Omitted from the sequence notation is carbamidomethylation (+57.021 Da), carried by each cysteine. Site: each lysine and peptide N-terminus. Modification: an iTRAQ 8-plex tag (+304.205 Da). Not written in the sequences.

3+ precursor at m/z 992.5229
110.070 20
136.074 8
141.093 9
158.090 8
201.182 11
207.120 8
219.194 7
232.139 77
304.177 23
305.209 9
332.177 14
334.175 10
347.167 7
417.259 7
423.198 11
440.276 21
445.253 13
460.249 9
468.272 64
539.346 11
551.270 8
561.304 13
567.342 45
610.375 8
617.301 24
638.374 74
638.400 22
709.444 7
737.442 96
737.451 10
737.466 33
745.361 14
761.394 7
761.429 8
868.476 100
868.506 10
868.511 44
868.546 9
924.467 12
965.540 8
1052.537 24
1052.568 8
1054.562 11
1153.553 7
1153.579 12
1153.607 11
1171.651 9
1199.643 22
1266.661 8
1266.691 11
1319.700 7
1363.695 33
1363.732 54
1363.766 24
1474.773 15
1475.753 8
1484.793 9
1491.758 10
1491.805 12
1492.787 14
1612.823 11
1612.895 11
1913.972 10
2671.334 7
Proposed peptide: YVAVMPPHIGDQPLTGAYTVTLDGR
Est. probability: 99%
Runners-up: -
Mods: only the fixed ones
Elemental formula: C127[13C]7H211N34[15N]O39S
Precursor error: -2.0 ppm
Intensity explained: 63%
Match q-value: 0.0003
Observed mass: 2974.547 Da
Stretches of unproven order: I9-D11, G16-A17, T19-V20, G24-R25
Fragment ions: 232.139 y2, 347.167 y3, 460.249 y4, 561.304 y5, 761.429 y7, 924.467 y8, 1052.537 y10, 1153.579 y11, 1266.661 y12, 1363.732 y13, 1491.758 y14, 1913.972 y18, 1054.562 y20^2, 468.272 b1, 567.342 b2, 638.374 b3, 737.451 b4, 868.476 b5, 965.540 b6, 1199.643 b8, 1484.793 b11, 1612.823 b12, 158.090 y1-NH3, 1474.773 y14-NH3, 1363.695 b23-H2O^2, 440.276 a1, 539.346 a2, 610.375 a3, 1171.651 a8, 423.198 int HIGD, 445.253 int PPHI, 617.301 int PPHIGD, 110.070 Imm-H, 136.074 Imm-Y, 305.209 tag ion

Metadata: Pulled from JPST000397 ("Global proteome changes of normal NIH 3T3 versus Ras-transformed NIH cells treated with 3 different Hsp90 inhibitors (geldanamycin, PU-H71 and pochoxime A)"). Sample organism: Mus musculus. Conditions of this sample: material: cultured fibroblast cells; time: 24 h treatment; medium: DMEM with 10% fetal bovine serum; mixed in run: normal NIH-3T3 and Ras-transformed NIH-3T3 cells treated with vehicle (DMSO), geldanamycin, PU-H71 or pochoxime A. The peptides come from proteins digested with trypsin. Note that the instrument was TripleTOF 5600.